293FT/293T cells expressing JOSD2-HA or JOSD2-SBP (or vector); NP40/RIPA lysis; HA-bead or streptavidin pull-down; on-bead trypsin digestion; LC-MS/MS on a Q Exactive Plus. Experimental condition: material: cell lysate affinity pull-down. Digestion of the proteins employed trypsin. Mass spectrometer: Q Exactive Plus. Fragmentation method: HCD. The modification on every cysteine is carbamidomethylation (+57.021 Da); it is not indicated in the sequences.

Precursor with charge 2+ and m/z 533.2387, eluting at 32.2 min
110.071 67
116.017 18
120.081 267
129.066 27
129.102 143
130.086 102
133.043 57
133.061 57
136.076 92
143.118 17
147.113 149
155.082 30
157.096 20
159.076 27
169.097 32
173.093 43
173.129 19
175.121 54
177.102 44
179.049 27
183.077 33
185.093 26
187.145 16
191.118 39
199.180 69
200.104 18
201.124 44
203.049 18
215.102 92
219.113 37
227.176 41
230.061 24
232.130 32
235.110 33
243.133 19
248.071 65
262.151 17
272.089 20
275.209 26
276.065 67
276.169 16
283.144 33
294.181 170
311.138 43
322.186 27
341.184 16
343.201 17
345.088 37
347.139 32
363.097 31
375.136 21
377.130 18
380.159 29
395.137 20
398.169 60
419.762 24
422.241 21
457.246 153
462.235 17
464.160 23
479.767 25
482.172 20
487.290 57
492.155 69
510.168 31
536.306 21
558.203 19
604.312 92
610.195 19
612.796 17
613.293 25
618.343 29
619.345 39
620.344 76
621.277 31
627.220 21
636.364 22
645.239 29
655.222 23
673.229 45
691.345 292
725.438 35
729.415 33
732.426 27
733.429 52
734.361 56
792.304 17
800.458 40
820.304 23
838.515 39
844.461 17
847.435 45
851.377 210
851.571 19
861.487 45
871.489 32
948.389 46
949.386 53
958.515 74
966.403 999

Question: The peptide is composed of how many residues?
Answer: Residues: 8.

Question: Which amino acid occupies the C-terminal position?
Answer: K, that is, lysine.

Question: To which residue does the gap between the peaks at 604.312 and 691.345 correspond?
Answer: Subtraction gives 87.033, which matches the residue mass of serine (S) (87.032).

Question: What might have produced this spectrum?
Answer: VN(deam)CSFYFK - 0.99

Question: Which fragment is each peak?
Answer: 147.113 y1 +K, 294.181 y2 +F, 457.246 y3 +Y, 604.312 y4 +F, 691.345 y5 +S, 851.377 y6 +C, 966.403 y7 +N(deam), 215.102 b2 +VN(deam), 375.136 b3 +C, 129.102 y1-H2O, 130.086 y1-NH3, 276.169 y2-H2O, 948.389 y7-H2O, 347.139 a3, 230.061 internal CS-H2O, 235.110 internal SF, 248.071 internal CS, 276.065 internal N(deam)C, 283.144 internal FY-CO, 311.138 internal FY, 345.088 internal N(deam)CS-H2O, 363.097 internal N(deam)CS, 377.130 internal CSF-H2O, 380.159 internal SFY-H2O, 395.137 internal CSF, 398.169 internal SFY, 510.168 internal N(deam)CSF, 558.203 internal CSFY, 120.081 imm(F), 133.043 imm(C(cam)), 136.076 imm(Y), 949.386 y7-H2O M+1